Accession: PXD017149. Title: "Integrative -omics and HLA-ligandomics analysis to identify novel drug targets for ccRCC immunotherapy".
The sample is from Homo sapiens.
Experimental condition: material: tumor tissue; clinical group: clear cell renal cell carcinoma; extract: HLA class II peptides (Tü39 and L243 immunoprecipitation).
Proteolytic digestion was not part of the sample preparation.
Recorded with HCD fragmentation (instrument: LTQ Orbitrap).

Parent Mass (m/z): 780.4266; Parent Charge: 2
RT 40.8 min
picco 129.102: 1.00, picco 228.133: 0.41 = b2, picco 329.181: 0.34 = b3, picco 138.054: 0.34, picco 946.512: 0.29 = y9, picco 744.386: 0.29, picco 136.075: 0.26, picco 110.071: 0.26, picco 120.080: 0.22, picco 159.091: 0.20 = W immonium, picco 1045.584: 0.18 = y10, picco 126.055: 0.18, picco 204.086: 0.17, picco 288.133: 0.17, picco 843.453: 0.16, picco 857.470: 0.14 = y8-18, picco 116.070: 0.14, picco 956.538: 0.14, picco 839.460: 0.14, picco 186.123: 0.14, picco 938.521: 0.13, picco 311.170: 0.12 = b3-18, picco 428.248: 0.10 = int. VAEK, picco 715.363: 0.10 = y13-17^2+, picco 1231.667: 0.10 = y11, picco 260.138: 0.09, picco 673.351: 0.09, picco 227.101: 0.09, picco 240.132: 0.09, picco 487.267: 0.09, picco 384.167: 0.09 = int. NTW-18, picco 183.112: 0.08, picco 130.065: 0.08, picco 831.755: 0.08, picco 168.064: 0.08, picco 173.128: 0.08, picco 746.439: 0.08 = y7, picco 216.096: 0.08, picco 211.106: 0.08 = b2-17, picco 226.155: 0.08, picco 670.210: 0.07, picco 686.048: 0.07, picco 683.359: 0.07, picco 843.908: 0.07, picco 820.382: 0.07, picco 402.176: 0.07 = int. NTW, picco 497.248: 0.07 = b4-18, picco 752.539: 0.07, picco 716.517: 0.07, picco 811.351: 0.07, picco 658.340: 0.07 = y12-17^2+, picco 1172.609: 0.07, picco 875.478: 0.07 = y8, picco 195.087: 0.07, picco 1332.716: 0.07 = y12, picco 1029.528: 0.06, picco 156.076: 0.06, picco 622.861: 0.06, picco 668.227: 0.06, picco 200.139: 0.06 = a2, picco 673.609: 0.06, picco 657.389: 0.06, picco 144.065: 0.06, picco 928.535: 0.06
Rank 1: INTWVAEKTEGKIA
Conf.: almost certain
Mods: none
Elemental formula: C70H114N18O22
Monoisotopic mass: 1558.8355 Da
Cleavages seen: 6 of 13
Protein's organism: Homo sapiens
Order not shown by the fragments: I1-N2, K8-A14